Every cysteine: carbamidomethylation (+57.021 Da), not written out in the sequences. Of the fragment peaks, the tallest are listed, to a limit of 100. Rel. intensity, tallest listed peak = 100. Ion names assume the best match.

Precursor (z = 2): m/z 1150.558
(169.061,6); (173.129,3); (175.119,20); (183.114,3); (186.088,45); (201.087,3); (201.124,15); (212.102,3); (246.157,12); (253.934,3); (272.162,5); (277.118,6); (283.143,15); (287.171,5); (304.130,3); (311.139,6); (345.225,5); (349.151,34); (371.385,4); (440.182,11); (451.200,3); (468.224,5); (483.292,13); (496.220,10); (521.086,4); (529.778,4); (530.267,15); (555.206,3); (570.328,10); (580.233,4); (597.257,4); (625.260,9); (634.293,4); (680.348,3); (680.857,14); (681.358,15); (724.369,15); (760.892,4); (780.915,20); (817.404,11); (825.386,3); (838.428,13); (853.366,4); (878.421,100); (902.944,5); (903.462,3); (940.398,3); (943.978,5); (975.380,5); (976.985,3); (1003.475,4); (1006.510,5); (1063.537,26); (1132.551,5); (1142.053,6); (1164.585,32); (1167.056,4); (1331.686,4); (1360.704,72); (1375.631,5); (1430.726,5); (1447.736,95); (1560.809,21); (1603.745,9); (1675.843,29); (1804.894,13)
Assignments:
y(1) +R 175.12
y(2) +A 246.16
y(3) +V 345.23
y(5) +CE 634.29
y(7) +PF 878.42
y(8) +K 1006.51
y(9) +G 1063.54
y(10) +T 1164.59
y(12) +PV 1360.70
y(12)++ 680.86
y(13) +S 1447.74
y(13)++ 724.37
y(14) +I 1560.81
y(14)++ 780.92
y(15) +N(+0.98) 1675.84
y(15)++ 838.43
y(16) +E 1804.89
y(16)++ 902.94
b(2) +GQ 186.09
b(3) +Y 349.15
b(4) +F 496.22
b(5) +E 625.26
b(7) +N(+0.98)I 853.37
b(8) +S 940.40
b(2)-NH3 169.06
a(4) 468.22
p-NH3++ 1142.05
int. IS-CO 173.13
int. IS-H2O 183.11
int. IS 201.12
int. FE 277.12
int. YF-CO 283.14
int. TGK 287.17
int. YF 311.14
int. YFE 440.18
int. PVTGK 483.29
int. YFEN(+0.98) 555.21
y(12)++ iso1 681.36
Best match: GQYFEN(+0.98)ISPVTGKPFCEVAR - 99%
Modifications: deamidation on N6 | Elemental formula: C103H154N26O32S | Calculated monoisotopic mass: 2299.0943 Da | Bonds covered: 15 of 19 | Protein match: Aldehyde dehydrogenase family protein (MXAN_5040, Q1D2C8) | Stretches of unproven order: G1-Q2, P9-V10, P14-F15, C16-E17

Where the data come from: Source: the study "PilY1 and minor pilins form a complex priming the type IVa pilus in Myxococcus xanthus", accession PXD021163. Sample: Myxococcus xanthus DK 1622. Recorded for this sample: strain: DK1622 derivative. The peptides result from digestion with trypsin. Acquisition instrument: Q Exactive.